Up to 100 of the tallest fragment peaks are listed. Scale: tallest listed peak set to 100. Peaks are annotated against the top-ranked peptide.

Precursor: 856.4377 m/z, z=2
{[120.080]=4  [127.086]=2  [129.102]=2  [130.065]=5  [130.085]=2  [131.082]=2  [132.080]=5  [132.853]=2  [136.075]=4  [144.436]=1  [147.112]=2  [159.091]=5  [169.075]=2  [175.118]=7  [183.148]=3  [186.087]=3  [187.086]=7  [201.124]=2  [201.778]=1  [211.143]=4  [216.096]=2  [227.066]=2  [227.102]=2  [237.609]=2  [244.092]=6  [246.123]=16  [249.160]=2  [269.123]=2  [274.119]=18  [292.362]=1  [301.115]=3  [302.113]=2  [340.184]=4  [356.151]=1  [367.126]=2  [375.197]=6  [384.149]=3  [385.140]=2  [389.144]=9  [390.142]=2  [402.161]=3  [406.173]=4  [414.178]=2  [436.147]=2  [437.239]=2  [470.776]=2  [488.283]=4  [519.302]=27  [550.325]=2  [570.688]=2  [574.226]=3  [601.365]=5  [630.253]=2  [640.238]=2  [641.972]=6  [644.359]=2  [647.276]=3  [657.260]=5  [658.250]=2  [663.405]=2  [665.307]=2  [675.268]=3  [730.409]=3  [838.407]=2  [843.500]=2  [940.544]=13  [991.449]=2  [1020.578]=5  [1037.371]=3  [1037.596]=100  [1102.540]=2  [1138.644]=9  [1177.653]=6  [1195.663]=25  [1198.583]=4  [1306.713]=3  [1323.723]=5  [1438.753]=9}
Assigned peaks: 175.12 is y1 +R | 375.20 is y3 +AE | 488.28 is y4 +L | 601.37 is y5 +L | 730.41 is y6 +E | 940.54 is y8 +PL | 470.78 is y8^2 | 1037.60 is y9 +P | 519.30 is y9^2 | 1138.64 is y10 +T | 1195.66 is y11 +G | 1323.72 is y12 +Q | 1438.75 is y13 +D | 274.12 is b2 +SW | 389.14 is b3 +D | 574.23 is b5 +QG | 675.27 is b6 +T | 1020.58 is y9-NH3 | 1177.65 is y11-H2O | 657.26 is b6-H2O | 658.25 is b6-NH3 | 246.12 is a2 | 647.28 is a6 | 183.15 is int PL-CO | 186.09 is int QG | 211.14 is int PL | 216.10 is int DQ-CO | 244.09 is int DQ | 301.12 is int DQG | 302.11 is int WD | 340.18 is int PLE | 402.16 is int DQGT | 437.24 is int PPLE | 550.33 is int PPLEL | 663.41 is int PPLELL | 159.09 is Imm-W
Candidate: SWDQGTPPLELLAER (0.99)
Mods: none
Elemental formula: C76H118N20O25
Calculated mass: 1710.8577 Da
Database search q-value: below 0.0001
Protein: F-actin monooxygenase (MICAL2, A0A8I3NZ22)
Taxon: Canis lupus
Neutral mass: 1710.861 Da
Residues whose order the peaks leave open: S1-W2, P8-L9, A13-E14

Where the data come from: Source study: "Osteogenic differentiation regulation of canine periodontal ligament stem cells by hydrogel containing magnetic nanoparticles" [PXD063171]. Derived from Canis lupus lupus. Recorded for this sample: material: periodontal ligament stem cells. Digestion enzyme: trypsin. The instrument was Q Exactive.